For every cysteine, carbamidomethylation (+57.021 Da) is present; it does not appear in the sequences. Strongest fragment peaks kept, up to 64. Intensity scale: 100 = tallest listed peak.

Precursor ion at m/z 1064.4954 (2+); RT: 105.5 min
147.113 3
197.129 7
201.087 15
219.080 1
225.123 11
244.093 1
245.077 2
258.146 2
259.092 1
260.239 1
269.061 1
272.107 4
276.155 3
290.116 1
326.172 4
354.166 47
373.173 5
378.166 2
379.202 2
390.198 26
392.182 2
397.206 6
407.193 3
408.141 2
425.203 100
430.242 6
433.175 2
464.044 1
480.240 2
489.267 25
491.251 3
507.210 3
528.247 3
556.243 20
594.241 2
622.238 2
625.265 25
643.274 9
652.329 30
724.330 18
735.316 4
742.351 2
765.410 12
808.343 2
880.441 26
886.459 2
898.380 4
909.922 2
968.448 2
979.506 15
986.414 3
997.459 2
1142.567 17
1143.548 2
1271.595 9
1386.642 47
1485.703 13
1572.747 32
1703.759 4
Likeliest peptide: (-18.01)-ELEAMSVDEYVDLYVNEK [more likely than not]
Identified fragments: 425.203 b(4), 354.166 b(3), 1386.642 y(11), 1572.747 y(13), 652.329 y(5), 880.441 y(7), 390.198 y(3), 625.265 b(6)-H2O, 489.267 y(4), 556.243 b(5), 724.330 b(7)-H2O, 1142.567 y(9), 979.506 y(8), 201.087 int(EA), 1485.703 y(12), 765.410 y(6), 225.123 b(2), 643.274 b(6), 197.129 a(2), 397.206 a(4), 373.173 y(3)-NH3, 272.107 int(AMS-H2O), 326.172 a(3), 491.251 int(YVDL), 276.155 y(2), 986.414 b(9), 147.113 y(1), 528.247 a(5), 407.193 b(4)-H2O, 507.210 int(VDEY), 258.146 y(2)-H2O, 742.351 b(7), 245.077 int(DE), 408.141 int(DEY), 378.166 int(YVD), 392.182 int(EYV), 433.175 int(MSVD), 290.116 int(AMS), 244.093 int(NE), 219.080 int(MS)

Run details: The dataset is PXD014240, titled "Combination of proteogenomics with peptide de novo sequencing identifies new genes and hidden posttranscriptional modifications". In terms of species, the sample is from Sordaria macrospora. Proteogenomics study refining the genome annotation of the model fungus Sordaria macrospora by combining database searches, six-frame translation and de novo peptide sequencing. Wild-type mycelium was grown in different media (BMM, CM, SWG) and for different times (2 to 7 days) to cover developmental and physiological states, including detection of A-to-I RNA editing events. Recorded for this sample: strain: R19027 (wild type); genotype: wild type; genome: PRJNA391581; material: mycelium; time: 7 days; medium: BMM liquid medium; method: trypsin digestion, pH 8. Enzyme: trypsin.